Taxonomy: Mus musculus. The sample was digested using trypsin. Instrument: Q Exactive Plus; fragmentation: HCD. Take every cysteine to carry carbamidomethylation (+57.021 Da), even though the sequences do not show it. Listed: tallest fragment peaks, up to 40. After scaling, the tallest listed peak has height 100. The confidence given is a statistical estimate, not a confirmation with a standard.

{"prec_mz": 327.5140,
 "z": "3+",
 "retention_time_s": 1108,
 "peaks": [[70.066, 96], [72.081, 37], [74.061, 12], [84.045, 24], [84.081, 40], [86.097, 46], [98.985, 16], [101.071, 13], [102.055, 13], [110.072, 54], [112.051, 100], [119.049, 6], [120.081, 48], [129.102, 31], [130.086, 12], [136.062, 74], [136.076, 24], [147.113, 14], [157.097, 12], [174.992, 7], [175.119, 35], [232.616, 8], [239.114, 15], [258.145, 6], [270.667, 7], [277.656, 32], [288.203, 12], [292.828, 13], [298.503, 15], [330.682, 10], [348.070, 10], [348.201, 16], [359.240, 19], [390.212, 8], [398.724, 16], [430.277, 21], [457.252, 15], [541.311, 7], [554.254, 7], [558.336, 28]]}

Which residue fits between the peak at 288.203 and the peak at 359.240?
With a residue mass of 71.037, alanine (A) matches the gap of 71.037.

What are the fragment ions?
- 175.119: y1
- 288.203: y2
- 359.240: y3
- 430.277: y4
- 558.336: y5
- 348.201: y6++
- 398.724: y7++
- 298.503: y8+++
- 541.311: y5-NH3
- 390.212: y7-NH3++
- 157.097: a2
- 258.145: a3
- 70.066: P immonium
- 74.061: T immonium
- 84.045: Q-NH3 immonium
- 86.097: L/I immonium
- 101.071: Q immonium
- 110.072: H immonium

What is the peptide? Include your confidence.
#1 SPTHQAALR - secure, 99%